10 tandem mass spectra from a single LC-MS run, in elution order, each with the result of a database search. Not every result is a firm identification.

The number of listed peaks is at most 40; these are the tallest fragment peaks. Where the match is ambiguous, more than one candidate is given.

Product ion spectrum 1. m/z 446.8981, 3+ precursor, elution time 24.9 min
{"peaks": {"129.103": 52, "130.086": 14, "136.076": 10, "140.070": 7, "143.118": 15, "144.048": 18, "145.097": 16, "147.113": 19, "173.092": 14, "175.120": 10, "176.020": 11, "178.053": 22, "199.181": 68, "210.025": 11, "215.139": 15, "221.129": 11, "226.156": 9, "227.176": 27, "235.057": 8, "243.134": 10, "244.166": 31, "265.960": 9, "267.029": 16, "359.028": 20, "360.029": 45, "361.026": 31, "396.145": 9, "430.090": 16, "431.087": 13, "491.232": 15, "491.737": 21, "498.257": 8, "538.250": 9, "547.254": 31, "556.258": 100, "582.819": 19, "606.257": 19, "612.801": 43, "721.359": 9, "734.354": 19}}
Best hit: LLETFKDC[Carbamidomethyl]SPK selected as M+1 99%
Assigned peaks: 147.113 is y1; 244.166 is y2; 491.232 is y4; 606.257 is y5; 734.354 is y6; 491.737 is y8++; 556.258 is y9++; 612.801 is y10++; 227.176 is b2; 129.103 is y1-H2O; 130.086 is y1-NH3; 226.156 is y2-H2O; 547.254 is y9-H2O++; 199.181 is a2; 215.139 is int(LE-CO); 243.134 is int(LE)

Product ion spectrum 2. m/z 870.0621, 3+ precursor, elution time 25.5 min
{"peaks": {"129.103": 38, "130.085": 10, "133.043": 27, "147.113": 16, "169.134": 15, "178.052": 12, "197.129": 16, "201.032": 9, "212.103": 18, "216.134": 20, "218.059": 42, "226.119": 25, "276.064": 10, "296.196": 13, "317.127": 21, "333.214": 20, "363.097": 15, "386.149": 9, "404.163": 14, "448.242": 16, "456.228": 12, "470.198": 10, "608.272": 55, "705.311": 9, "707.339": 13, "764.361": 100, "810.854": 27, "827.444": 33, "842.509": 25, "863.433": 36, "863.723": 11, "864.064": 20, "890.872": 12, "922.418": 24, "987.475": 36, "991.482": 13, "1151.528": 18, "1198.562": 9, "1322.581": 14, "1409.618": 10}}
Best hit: GC[Carbamidomethyl]VSKPVVC[Carbamidomethyl]PNSGNC[Carbamidomethyl]QVGVC[Carbamidomethyl]DSVK selected as M+1 99%
Assigned peaks: 147.113 is y1; 333.214 is y3; 448.242 is y4; 608.272 is y5; 707.339 is y6; 764.361 is y7; 863.433 is y8; 991.482 is y9; 1151.528 is y10; 1322.581 is y12; 1409.618 is y13; 705.311 is y13++; 810.854 is y15++; 890.872 is y16++; 218.059 is b2; 317.127 is b3; 404.163 is b4; 827.444 is b8; 987.475 is b9; 1198.562 is b11; 922.418 is b17++; 129.103 is y1-H2O; 130.085 is y1-NH3; 386.149 is b4-H2O; 863.723 is precursor-H2O+++; 864.064 is precursor-NH3+++; 169.134 is int(PV-CO); 197.129 is int(PV); 212.103 is int(PN); 216.134 is int(SK); 276.064 is int(C[Carbamidomethyl]D); 296.196 is int(PVV); 363.097 is int(C[Carbamidomethyl]DS); 456.228 is int(PVVC[Carbamidomethyl]); 470.198 is int(PNSGN); 133.043 is C(cam) immonium

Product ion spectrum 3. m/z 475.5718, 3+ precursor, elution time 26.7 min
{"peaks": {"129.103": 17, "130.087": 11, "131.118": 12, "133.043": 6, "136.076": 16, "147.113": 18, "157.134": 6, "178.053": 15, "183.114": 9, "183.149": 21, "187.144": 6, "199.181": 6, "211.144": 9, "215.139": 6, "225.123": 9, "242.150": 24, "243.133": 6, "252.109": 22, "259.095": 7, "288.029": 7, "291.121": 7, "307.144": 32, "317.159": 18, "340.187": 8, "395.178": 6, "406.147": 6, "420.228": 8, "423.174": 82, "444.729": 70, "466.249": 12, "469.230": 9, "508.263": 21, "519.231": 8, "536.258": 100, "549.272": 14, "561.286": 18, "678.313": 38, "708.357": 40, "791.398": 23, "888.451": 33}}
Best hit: HNGNIPLEEIC[Carbamidomethyl]K selected as M+1 99%
Assigned peaks: 147.113 is y1; 307.144 is y2; 420.228 is y3; 549.272 is y4; 678.313 is y5; 791.398 is y6; 888.451 is y7; 444.729 is y7++; 252.109 is b2; 423.174 is b4; 536.258 is b5; 317.159 is b6++; 129.103 is y1-H2O; 130.087 is y1-NH3; 291.121 is b3-H2O; 406.147 is b4-NH3; 519.231 is b5-NH3; 395.178 is a4; 508.263 is a5; 469.230 is precursor-H2O+++; 183.149 is int(IP-CO); 211.144 is int(IP); 215.139 is int(LE-CO); 225.123 is int(LE-H2O); 243.133 is int(LE); 259.095 is int(EE); 340.187 is int(PLE); 133.043 is C(cam) immonium

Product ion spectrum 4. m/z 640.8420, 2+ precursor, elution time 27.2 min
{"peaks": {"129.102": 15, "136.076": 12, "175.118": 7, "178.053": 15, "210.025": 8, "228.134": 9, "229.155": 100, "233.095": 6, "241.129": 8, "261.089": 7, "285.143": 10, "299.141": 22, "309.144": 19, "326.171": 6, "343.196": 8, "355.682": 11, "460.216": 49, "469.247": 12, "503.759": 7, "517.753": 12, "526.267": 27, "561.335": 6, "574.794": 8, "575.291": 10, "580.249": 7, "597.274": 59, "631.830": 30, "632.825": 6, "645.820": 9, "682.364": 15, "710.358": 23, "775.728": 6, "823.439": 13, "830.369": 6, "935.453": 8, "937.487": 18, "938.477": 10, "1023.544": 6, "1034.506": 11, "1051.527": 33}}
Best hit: TRSDHILNNPL selected as M+1 99%
Assigned peaks: 229.155 is y2; 343.196 is y3; 460.216 is b4; 597.274 is b5; 299.141 is b5++; 710.358 is b6; 355.682 is b6++; 823.439 is b7; 937.487 is b8; 469.247 is b8++; 1051.527 is b9; 526.267 is b9++; 574.794 is b10++; 326.171 is y3-NH3; 241.129 is b2-NH3; 580.249 is b5-NH3; 1034.506 is b9-NH3; 517.753 is b9-NH3++; 682.364 is a6; 631.830 is precursor-NH3++; 228.134 is int(LN); 575.291 is b10++ isotope

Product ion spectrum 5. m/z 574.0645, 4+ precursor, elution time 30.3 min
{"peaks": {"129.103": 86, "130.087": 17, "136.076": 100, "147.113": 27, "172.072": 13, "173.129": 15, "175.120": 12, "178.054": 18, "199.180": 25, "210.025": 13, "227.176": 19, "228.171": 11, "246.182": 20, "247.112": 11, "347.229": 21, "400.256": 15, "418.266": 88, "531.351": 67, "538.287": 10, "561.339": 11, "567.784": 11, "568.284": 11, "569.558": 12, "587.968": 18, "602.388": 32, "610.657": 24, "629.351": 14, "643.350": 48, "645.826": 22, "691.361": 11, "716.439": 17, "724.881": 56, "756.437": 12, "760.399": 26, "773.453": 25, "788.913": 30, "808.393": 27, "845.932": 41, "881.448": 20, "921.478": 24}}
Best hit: VKDAETFQRPIYAGNAIATVK selected as M+1 99%
Assigned peaks: 147.113 is y1; 246.182 is y2; 347.229 is y3; 418.266 is y4; 531.351 is y5; 602.388 is y6; 773.453 is y8; 228.171 is b2; 643.350 is b11++; 724.881 is b12++; 760.399 is b13++; 788.913 is b14++; 845.932 is b15++; 881.448 is b16++; 587.968 is b16+++; 129.103 is y1-H2O; 130.087 is y1-NH3; 400.256 is y4-H2O; 569.558 is precursor-NH3++++; 172.072 is int(GN); 136.076 is Y immonium

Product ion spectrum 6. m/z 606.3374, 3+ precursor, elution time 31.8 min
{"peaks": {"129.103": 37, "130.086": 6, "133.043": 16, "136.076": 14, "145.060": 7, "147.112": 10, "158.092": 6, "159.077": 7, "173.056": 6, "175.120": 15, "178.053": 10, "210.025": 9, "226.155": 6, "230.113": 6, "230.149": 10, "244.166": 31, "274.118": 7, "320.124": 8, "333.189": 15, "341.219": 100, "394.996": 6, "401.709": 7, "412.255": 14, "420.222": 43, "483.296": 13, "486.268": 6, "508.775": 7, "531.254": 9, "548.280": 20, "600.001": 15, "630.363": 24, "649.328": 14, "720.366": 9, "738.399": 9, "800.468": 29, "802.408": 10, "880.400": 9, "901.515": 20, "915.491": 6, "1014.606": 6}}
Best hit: TKQQSTQLTGLFAAPPK selected as M+1 99%
Assigned peaks: 147.112 is y1; 244.166 is y2; 341.219 is y3; 412.255 is y4; 483.296 is y5; 630.363 is y6; 800.468 is y8; 901.515 is y9; 1014.606 is y10; 230.149 is b2; 486.268 is b4; 802.408 is b7; 401.709 is b7++; 915.491 is b8; 508.775 is b9++; 738.399 is b14++; 129.103 is y1-H2O; 130.086 is y1-NH3; 226.155 is y2-H2O; 600.001 is precursor-H2O+++; 159.077 is int(TG); 230.113 is int(TQ)

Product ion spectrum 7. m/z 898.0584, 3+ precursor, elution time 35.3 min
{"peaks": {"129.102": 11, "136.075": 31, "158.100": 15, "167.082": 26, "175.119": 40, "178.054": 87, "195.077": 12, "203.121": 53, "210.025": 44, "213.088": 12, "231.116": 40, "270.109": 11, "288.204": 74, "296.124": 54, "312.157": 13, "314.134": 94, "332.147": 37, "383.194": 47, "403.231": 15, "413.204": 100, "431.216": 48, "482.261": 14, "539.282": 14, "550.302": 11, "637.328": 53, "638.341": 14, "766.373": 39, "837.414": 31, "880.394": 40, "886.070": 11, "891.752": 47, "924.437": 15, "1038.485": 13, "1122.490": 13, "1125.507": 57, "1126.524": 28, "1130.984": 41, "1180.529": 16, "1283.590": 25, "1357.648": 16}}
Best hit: STTVN[Deamidated]NNEASSSNTSASNSAESFDLR selected as M+1 25%; alternatively STTVNN[Deamidated]NEASSSNTSASNSAESFDLR selected as M+1 25%; alternatively STTVNNN[Deamidated]EASSSNTSASNSAESFDLR selected as M+1 25%; alternatively STTVNNNEASSSN[Deamidated]TSASNSAESFDLR selected as M+1 10%
Assigned peaks (top candidate): 175.119 is y1; 288.204 is y2; 403.231 is y3; 550.302 is y4; 637.328 is y5; 766.373 is y6; 837.414 is y7; 924.437 is y8; 1038.485 is y9; 1125.507 is y10; 1283.590 is y12; 880.394 is y17++

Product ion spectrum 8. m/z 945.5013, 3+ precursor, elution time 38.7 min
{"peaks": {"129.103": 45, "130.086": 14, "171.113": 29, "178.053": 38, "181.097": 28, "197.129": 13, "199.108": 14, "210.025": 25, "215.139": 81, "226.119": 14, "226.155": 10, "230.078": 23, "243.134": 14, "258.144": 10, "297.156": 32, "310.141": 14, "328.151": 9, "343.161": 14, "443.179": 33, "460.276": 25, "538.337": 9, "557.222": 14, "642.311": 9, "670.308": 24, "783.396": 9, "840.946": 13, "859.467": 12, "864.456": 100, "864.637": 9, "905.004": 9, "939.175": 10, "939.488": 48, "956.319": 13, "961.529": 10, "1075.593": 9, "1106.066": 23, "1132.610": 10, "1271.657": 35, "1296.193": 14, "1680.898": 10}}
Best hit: ELPTEDNILKPQALPKDEINDIAEK selected as M+1 90%
Assigned peaks: 460.276 is y4; 1271.657 is y11; 1680.898 is y15; 840.946 is y15++; 905.004 is y16++; 961.529 is y17++; 1132.610 is y20++; 1296.193 is y23++; 864.456 is y23+++; 243.134 is b2; 129.103 is y1-H2O; 130.086 is y1-NH3; 258.144 is y2-H2O; 215.139 is a2; 939.175 is precursor-H2O+++; 939.488 is precursor-NH3+++; 297.156 is int(PQA); 310.141 is int(PTE-H2O); 328.151 is int(PTE); 343.161 is int(DNI); 443.179 is int(PTED); 557.222 is int(PTEDN); 670.308 is int(PTEDNI)

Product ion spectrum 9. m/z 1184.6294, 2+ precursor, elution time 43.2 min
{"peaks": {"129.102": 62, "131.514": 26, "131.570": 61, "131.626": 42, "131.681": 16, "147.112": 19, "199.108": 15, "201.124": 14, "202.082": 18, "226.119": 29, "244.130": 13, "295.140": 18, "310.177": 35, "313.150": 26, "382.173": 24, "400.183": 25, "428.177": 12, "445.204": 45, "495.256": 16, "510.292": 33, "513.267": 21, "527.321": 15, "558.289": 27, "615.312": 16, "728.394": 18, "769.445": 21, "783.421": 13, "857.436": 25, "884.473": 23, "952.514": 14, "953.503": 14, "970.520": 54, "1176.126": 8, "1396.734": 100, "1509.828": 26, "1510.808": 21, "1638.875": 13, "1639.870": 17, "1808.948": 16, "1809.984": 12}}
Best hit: SNKDLGLEIPTNSITSSVSLYK selected as M+2 99%
Assigned peaks: 147.112 is y1; 310.177 is y2; 510.292 is y4; 783.421 is y7; 884.473 is y8; 1396.734 is y13; 1509.828 is y14; 1638.875 is y15; 1808.948 is y17; 202.082 is b2; 445.204 is b4; 558.289 is b5; 615.312 is b6; 728.394 is b7; 857.436 is b8; 970.520 is b9; 129.102 is y1-H2O; 313.150 is b3-NH3; 428.177 is b4-NH3; 952.514 is b9-H2O; 953.503 is b9-NH3; 199.108 is int(PT); 201.124 is int(SI); 244.130 is int(KD); 400.183 is int(PTNS); 513.267 is int(PTNSI); 1639.870 is y15 isotope

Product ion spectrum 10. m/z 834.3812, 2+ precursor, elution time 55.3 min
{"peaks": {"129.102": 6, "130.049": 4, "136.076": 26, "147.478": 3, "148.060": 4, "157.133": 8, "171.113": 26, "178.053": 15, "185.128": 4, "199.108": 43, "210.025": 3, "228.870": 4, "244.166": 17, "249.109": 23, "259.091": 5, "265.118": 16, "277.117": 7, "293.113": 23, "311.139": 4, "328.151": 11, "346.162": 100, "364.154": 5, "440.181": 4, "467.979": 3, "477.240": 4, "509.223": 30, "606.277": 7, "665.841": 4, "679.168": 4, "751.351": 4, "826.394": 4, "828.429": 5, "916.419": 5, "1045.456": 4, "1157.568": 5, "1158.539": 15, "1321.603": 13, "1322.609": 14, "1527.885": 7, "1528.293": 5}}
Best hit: EYAIEYFEIYPTE selected as M+1 98%
Assigned peaks: 148.060 is y1; 249.109 is y2; 346.162 is y3; 509.223 is y4; 751.351 is y6; 293.113 is b2; 364.154 is b3; 477.240 is b4; 606.277 is b5; 916.419 is b7; 1045.456 is b8; 1158.539 is b9; 1321.603 is b10; 130.049 is y1-H2O; 328.151 is y3-H2O; 265.118 is a2; 157.133 is int(AI-CO); 171.113 is int(PT-CO); 185.128 is int(AI); 199.108 is int(PT); 277.117 is int(FE); 311.139 is int(YF); 440.181 is int(EYF); 136.076 is Y immonium; 1322.609 is b10 isotope

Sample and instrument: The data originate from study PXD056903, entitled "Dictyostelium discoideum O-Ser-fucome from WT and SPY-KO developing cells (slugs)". Sample origin: Dictyostelium discoideum. Sample conditions: strain: AX3; genotype: wild type; treatment: immunoprecipitation with anti-O-Ser-fucose antibody; extract: anti-FOS immunoprecipitate. Proteolysis was carried out with trypsin. Instrument: Q Exactive Plus, HCD.